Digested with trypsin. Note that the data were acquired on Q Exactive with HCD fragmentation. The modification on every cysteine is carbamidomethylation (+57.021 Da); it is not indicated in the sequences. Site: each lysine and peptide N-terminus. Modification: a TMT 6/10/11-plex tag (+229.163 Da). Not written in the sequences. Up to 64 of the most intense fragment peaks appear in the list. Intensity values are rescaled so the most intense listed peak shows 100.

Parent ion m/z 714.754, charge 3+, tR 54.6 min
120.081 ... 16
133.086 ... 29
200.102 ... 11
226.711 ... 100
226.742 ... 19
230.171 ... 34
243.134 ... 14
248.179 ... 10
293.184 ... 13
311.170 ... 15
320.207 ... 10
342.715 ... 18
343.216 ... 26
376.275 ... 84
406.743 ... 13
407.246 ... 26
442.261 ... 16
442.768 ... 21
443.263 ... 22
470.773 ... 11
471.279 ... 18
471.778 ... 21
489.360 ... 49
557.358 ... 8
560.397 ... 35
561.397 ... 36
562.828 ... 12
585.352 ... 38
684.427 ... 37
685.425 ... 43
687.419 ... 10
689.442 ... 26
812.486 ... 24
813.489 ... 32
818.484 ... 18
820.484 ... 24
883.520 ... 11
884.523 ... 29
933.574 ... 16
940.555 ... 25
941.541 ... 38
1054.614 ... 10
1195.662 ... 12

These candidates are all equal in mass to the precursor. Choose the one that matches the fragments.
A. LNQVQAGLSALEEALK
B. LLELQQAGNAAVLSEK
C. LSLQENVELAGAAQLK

Option A, LNQVQAGLSALEEALK.

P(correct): 99%
Peaks accounted for: 230.17 = intact tag; 376.28 = y(1); 489.36 = y(2); 557.36 = a(3); 560.40 = y(3); 585.35 = b(3); 684.43 = b(4); 689.44 = y(4); 812.49 = b(5); 818.48 = y(5); 883.52 = b(6); 940.56 = b(7)